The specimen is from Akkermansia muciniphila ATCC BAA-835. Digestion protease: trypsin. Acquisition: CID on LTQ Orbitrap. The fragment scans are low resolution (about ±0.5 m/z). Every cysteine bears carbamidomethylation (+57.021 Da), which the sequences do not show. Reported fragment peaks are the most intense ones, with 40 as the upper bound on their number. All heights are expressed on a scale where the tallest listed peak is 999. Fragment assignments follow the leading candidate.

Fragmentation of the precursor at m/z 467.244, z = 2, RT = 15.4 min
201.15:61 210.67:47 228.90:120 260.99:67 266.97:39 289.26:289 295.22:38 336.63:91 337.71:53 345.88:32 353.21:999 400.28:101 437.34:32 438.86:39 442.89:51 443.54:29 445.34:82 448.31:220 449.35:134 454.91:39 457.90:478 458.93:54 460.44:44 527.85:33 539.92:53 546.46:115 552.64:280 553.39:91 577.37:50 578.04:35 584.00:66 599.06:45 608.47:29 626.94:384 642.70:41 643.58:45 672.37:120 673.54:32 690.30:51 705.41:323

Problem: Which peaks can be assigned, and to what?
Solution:
201.15  a2
289.26  y2
353.21  y6++
445.34  y4
457.90  precursor-H2O++
546.46  b5
608.47  y5
705.41  y6

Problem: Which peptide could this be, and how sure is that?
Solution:
* EVPYGVNR [98%]

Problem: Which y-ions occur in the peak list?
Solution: y2, y4, y5 and y6.

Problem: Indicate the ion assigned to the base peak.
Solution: m/z 353.21 represents y6++, namely the last 6 residues (PYGVNR), charge 2+.

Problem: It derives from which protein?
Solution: DNA topoisomerase (ATP-hydrolyzing) (Amuc_1286, B2URM6), residues 260 to 267.

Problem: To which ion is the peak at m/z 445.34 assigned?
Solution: That peak, m/z 445.34, is y4: the last 4 residues (GVNR), charge 1+.